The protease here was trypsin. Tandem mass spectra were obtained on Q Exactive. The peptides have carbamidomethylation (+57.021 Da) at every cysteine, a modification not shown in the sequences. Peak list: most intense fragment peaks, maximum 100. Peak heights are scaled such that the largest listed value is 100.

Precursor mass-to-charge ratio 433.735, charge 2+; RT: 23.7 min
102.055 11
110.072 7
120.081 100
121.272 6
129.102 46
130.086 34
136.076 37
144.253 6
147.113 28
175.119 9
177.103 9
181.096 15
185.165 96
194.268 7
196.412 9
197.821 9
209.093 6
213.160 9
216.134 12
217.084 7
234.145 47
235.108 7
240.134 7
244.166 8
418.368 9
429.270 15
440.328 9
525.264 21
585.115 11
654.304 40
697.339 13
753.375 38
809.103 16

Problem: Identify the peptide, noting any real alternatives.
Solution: IVESGFSK
Reliability: 99%

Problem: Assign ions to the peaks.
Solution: 102.055: E immonium; 120.081: F immonium; 129.102: y1-H2O+; 130.086: y1-NH3+; 147.113: y1+; 185.165: a2+; 213.160: b2+; 216.134: y2-H2O+; 234.145: y2+; 235.108: int FS; 525.264: y5+; 654.304: y6+; 753.375: y7+